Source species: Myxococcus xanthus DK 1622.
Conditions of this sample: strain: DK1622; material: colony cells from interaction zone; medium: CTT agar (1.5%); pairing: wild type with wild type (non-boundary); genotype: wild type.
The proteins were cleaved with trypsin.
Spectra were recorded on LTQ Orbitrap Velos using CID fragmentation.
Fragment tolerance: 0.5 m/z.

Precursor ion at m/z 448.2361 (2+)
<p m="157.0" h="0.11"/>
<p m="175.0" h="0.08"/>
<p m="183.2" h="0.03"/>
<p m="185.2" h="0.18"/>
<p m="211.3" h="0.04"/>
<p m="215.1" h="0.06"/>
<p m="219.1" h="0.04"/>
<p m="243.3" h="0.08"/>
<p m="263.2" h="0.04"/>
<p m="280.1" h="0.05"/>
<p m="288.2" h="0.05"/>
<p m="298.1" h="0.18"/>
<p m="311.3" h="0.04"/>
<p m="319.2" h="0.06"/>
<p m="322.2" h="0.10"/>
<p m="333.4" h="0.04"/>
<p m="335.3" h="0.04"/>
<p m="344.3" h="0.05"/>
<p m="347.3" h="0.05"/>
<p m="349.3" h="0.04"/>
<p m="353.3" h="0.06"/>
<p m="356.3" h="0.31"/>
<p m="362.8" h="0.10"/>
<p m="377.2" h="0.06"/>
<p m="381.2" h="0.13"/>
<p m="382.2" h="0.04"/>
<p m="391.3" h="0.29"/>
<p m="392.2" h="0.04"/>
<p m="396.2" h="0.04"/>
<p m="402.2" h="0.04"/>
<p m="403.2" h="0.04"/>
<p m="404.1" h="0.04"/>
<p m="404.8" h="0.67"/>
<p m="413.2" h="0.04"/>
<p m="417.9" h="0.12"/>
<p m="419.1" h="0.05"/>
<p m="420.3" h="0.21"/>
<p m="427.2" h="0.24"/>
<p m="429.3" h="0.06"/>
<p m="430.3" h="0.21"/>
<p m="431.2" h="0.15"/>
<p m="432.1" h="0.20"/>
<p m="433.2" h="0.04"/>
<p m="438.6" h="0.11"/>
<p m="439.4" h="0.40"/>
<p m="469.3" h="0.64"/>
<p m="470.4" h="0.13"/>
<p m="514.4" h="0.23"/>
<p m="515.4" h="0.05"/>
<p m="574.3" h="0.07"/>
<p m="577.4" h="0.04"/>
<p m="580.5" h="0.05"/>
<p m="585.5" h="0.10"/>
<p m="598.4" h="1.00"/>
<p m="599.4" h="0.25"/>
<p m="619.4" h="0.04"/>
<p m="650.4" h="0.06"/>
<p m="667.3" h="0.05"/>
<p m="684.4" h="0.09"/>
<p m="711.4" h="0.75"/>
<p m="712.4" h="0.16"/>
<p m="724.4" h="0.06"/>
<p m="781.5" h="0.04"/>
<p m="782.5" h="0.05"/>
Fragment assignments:
157.0 a2 or y1-H2O
175.0 y1
185.2 b2
280.1 b3-H2O
298.1 b3
322.2 y2
356.3 y5++
404.8 y6++
427.2 b4
439.4 precursor-H2O++
469.3 y3
470.4 y3 M+1
574.3 b5
598.4 y4
599.4 y4 M+1
711.4 y5
712.4 y5 M+1
Rank 1: SPIEFFR - near certain
Theoretical neutral mass: 894.4600 Da; Mass error: -2.6 ppm; Explained intensity: 60%; Taxon: Myxococcus xanthus; Order not fixed by the main ion series: none